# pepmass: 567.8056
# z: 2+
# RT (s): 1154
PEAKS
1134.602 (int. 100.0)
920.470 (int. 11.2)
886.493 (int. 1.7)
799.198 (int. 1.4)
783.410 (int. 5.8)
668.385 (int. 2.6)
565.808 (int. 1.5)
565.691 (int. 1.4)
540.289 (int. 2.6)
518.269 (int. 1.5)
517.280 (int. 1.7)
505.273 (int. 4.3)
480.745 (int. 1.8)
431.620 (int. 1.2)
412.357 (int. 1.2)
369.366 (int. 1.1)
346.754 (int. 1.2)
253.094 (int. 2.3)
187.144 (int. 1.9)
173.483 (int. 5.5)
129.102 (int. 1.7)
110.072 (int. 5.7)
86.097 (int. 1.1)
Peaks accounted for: parent = 1134.602, y7 = 920.470, y6 = 783.410, imm(H) = 110.072, y5 = 668.385, y4 = 540.289, a2 = 187.144, y8 2+ = 517.280, imm(L/I) = 86.097
Potential peptides:
#1 TLHDKHREV, probability 0.99
Modifications: none
Mass error: +2.2 ppm
Matched intensity: 83%
Backbone bonds with an ion: 5 of 8
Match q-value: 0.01
Residues the ladder does not order: H6-V9

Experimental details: The sample was obtained from Homo sapiens. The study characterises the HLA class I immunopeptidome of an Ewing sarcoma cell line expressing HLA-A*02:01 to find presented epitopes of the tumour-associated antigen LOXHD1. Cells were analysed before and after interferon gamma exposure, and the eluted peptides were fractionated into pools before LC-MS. Digestion: none; peptides measured without protease treatment. Spectra were acquired on Orbitrap Fusion.